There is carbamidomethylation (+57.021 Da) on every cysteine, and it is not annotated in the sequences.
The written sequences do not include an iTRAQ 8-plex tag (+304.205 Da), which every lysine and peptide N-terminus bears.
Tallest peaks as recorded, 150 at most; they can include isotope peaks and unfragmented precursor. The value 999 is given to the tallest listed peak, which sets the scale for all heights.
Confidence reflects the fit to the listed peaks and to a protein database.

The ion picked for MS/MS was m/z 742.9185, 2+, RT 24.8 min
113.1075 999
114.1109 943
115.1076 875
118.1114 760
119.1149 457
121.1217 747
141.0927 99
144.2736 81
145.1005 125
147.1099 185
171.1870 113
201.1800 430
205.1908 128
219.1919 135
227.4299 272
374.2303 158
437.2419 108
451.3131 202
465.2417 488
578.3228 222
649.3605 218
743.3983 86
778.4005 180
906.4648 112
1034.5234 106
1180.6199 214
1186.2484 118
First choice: CLAEQQK
Reliability: very high
Molecular formula: C49[13C]14H109N17[15N]2O19S
Theoretical neutral mass: 1483.8278 Da
Bond coverage: 6 of 6
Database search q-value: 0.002
Order taken from the database: none
Ion assignments: 113.11 [tag reporter], 114.11 [tag reporter], 115.11 [tag reporter], 118.11 [tag reporter], 119.11 [tag reporter], 121.12 [tag reporter], 437.24 [a1], 451.31 [y1], 465.24 [b1], 578.32 [b2], 649.36 [b3], 778.40 [b4], 906.46 [b5], 1034.52 [b6]

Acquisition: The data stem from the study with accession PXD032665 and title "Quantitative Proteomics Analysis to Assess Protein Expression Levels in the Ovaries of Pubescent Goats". This sample is of Capra hircus origin. Proteins were digested with trypsin. Instrument = Q Exactive HF.